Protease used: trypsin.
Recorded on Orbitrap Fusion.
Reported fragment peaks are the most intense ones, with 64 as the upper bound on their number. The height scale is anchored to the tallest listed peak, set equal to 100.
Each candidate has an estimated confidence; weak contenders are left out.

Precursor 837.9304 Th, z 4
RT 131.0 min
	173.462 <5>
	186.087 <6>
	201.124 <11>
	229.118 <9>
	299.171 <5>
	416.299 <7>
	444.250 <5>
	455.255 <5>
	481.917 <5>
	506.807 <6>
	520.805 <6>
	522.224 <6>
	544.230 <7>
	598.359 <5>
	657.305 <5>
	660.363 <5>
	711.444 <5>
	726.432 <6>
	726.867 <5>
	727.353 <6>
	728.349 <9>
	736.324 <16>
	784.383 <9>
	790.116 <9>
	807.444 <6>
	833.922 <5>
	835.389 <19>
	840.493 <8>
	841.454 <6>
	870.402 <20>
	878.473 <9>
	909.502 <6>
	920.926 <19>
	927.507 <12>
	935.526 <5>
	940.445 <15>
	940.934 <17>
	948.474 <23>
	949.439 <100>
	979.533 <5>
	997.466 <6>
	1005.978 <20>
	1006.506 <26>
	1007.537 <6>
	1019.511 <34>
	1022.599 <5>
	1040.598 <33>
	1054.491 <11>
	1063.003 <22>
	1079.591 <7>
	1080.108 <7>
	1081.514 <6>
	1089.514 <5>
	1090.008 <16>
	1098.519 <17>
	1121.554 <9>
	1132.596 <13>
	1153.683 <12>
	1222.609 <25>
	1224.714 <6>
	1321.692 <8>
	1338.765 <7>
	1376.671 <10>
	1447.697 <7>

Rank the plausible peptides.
{"VKLQELESLIANLGTGDDMVTDQAFEDRLK": 0.99}

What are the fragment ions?
int(AN) at 186.087, int(SL) at 201.124, int(IAN) at 299.171, y3 at 416.299, b8-H2O++ at 455.255, b9++ at 520.805, b5 at 598.359, y5 at 660.363, b6 at 711.444, b13++ at 726.432, y12++ at 726.867, y13++ at 784.383, y6 at 807.444, b7 at 840.493, y15++ at 870.402, y7 at 878.473, b8-H2O at 909.502, y16++ at 920.926, b8 at 927.507, y17-H2O++ at 940.445, y17-NH3++ at 940.934, y17++ at 949.439, y18-NH3++ at 997.466, y18++ at 1005.978, b9-H2O at 1022.599, b9 at 1040.598, y19-NH3++ at 1054.491, y19++ at 1063.003, y20-H2O++ at 1089.514, y20-NH3++ at 1090.008, y20++ at 1098.519, y9 at 1121.554, b10 at 1153.683, y10 at 1222.609, b11 at 1224.714, y11 at 1321.692, b12 at 1338.765

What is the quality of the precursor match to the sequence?
A theoretical m/z of 837.9302 puts the error at +0.2 ppm.

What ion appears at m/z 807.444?
The ion at m/z 807.444 is y6, corresponding to the last 6 residues (FEDRLK), charge 1+.